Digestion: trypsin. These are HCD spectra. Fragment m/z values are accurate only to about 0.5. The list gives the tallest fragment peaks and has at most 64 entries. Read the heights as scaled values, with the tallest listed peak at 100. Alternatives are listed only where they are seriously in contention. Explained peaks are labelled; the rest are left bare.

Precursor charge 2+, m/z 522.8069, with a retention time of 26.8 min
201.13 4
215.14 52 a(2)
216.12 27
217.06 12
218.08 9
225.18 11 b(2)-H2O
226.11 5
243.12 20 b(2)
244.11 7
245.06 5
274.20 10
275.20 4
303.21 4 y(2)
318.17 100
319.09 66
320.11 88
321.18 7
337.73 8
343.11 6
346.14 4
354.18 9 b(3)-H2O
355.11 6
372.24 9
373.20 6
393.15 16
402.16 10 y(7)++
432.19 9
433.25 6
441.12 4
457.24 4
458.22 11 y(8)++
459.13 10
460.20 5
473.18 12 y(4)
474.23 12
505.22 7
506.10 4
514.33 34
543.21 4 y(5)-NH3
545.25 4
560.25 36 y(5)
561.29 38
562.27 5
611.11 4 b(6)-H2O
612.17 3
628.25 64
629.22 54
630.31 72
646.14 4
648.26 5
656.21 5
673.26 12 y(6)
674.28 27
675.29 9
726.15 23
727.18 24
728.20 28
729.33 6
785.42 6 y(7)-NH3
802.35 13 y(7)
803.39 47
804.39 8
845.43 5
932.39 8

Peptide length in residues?
Number of residues: 9.

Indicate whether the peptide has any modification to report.
No modification to report.

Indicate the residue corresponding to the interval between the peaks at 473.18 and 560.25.
It works out to 87.07, which fits serine (S) (residue mass 87.03).

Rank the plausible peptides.
EIEISGIRK, high

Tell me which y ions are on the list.
y2, y4, y5, y6, y7 and y8.

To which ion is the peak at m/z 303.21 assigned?
m/z 303.21 = y(2); the last 2 residues (RK), charge 1+.